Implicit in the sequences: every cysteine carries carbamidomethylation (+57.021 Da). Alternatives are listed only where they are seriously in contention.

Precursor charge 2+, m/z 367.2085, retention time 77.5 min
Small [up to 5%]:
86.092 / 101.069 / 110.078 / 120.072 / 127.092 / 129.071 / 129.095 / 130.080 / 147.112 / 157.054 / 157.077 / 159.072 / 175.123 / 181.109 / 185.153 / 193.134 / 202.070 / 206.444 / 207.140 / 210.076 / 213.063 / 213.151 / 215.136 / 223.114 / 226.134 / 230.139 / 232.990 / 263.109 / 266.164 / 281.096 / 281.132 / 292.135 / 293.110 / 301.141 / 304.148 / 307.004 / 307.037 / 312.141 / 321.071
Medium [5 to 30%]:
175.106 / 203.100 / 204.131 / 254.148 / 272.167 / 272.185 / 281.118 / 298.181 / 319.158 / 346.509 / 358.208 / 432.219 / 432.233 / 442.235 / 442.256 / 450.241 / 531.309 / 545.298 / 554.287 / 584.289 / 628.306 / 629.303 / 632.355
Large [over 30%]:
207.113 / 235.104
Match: TTIVDGK
Reliability: 99%
Runners-up: none
Modified residues: none
Chemical formula: C31H56N8O12
Theoretical neutral mass: 732.4018 Da
Error: +0.9 ppm
Explained intensity: 15%
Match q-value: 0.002
Protein: Chaperonin GroEL (groEL, P42383)
Species: Helicobacter pylori
Observed mass: 732.402 Da
Specificity: one end was not made by the enzyme
Assignments:
y5+ 531.309
b2+ 203.100
y2+ 204.131
y3+ 319.158
a2+ 175.106
y6+ 632.355
y1+ 147.112
y5++ 266.164
y3-H2O+ 301.141

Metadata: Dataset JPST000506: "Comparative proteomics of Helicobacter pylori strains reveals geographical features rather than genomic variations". The sample: organism: Helicobacter pylori. The protease here was trypsin.